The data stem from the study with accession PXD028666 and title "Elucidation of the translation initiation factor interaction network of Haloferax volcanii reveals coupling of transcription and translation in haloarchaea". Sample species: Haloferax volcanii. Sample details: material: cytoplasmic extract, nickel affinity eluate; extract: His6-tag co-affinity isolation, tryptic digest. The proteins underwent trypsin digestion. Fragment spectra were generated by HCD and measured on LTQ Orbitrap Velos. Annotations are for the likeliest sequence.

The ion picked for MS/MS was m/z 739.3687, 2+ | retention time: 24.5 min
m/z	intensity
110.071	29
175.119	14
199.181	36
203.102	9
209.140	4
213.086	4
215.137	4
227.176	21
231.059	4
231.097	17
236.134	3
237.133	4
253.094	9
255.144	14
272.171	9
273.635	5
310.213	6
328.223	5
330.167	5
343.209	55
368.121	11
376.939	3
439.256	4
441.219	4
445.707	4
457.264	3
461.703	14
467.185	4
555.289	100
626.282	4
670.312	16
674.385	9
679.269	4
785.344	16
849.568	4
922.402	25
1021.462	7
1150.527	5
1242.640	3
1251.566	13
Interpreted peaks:
immonium H	110.071
y1	175.119
a2	199.181
int. TE-CO	203.102
int. VH-CO	209.140
int. DP	213.086
int. IT	215.137
b2	227.176
int. DD	231.059
int. TE	231.097
int. VH	237.133
int. HD	253.094
y2-NH3	255.144
y2	272.171
b3-H2O	310.213
b3	328.223
int. TEV	330.167
y3	343.209
int. HDD	368.121
b4-H2O	439.256
b4	457.264
y8++	461.703
int. VHDD	467.185
y5	555.289
y11++	626.282
y6	670.312
y7	785.344
y8	922.402
y9	1021.462
y11	1251.566
Possible identities:
1. LITEVHDDPDAPR (prob. 0.99)
PTMs: none
Molecular formula: C63H100N18O23
Monoisotopic mass: 1476.7209 Da
Precursor error: +1.3 ppm
Bond coverage: 10 of 12
Residues whose order the peaks leave open: P9-D10